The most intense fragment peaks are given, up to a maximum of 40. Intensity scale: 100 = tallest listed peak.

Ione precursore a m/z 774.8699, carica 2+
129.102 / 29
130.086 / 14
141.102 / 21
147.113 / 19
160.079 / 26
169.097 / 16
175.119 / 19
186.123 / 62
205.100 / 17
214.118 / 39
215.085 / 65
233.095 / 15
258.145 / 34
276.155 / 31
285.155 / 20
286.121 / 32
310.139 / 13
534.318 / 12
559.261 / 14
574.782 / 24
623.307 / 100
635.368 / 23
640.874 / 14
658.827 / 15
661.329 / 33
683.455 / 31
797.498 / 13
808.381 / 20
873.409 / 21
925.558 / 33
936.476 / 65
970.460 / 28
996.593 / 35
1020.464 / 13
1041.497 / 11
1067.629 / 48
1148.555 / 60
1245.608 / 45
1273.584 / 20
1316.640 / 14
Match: MTAPPDLREFDEK (high, 99%)
Elemental formula: C67H105N17O23S
Matched intensity: 56%
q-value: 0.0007
Source protein: ATP-dependent Clp protease ATP-binding subunit ClpC1 (clpC1, A0R574)
Organism: Mycolicibacterium smegmatis
Residues whose order the peaks leave open: M1-T2, P5-D6, L7-D11
What each peak is: y1-H2O 129.10; y1-NH3 130.09; internal AP-CO 141.10; y1 147.11; internal AP 169.10; a2 205.10; b2-H2O 215.09; b2 233.10; y2-H2O 258.15; y2 276.16; b3-H2O 286.12; internal PPD 310.14; y9++ 574.78; y10++ 623.31; y11++ 658.83; y7 936.48; y9 1148.56; y10 1245.61; b11 1273.58; y11 1316.64

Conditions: The origin of the sample is Mycolicibacterium smegmatis MC2 155. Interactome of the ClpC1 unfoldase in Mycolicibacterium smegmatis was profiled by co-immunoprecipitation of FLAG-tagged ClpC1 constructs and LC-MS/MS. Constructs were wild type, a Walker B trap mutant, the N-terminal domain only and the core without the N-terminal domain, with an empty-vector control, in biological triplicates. Sample details: strain: MC2155; treatment: anti-FLAG co-immunoprecipitation. The proteins had been digested by trypsin. Measured on Q Exactive.